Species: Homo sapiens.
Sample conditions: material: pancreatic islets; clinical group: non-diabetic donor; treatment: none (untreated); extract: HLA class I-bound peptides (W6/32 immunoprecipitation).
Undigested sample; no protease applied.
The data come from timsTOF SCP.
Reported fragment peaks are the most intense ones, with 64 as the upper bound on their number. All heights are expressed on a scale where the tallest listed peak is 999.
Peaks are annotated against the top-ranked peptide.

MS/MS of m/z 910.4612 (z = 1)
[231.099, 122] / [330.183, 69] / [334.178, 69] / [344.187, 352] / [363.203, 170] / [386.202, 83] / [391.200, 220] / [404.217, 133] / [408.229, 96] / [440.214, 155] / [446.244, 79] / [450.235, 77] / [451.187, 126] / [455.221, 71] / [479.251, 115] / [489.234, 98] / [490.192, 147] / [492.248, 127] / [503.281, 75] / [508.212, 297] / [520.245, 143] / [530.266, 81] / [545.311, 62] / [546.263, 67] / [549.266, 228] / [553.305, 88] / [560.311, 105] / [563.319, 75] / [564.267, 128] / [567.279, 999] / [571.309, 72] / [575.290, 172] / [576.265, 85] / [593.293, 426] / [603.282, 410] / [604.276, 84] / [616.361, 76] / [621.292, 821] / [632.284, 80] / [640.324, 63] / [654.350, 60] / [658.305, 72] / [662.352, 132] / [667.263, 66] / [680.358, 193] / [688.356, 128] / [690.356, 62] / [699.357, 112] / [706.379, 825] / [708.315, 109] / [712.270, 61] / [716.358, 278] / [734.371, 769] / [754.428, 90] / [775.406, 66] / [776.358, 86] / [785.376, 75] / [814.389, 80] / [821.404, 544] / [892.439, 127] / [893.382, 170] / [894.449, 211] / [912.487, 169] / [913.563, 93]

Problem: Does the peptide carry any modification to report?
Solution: Modifications to report: none.

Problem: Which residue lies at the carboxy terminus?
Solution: That is alanine (A).

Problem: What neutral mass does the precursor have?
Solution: Result 909.454 Da; calc: (m/z − 1.00728) × 1.

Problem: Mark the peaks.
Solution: y6 at 567.279 | a7 at 706.379 | b6 at 621.292 | b7 at 734.371 | b8 at 821.404 | a6 at 593.293 | b6-H2O at 603.282 | b3 at 344.187 | b7-H2O at 716.358 | y6-H2O at 549.266 | internal IYGG at 391.200 | y7 at 680.358 | y5 at 404.217 | y7-H2O at 662.352 | b5 at 564.267 | parent-H2O at 892.439 | b2 at 231.099 | b4-H2O at 489.234 | b6-H2O isotope at 604.276 | y5-H2O at 386.202 | internal IYG at 334.178 | b5-H2O at 546.263

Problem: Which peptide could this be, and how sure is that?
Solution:
  TEIYGGLSA 0.99

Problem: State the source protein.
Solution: Protein OSCP1 (OSCP1, Q8WVF1), residues 154 to 162.

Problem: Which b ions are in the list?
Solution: b2, b3, b5, b6, b7 and b8.

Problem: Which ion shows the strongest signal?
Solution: The peak at m/z 567.279 belongs to y6, i.e. the last 6 residues (YGGLSA), charge 1+.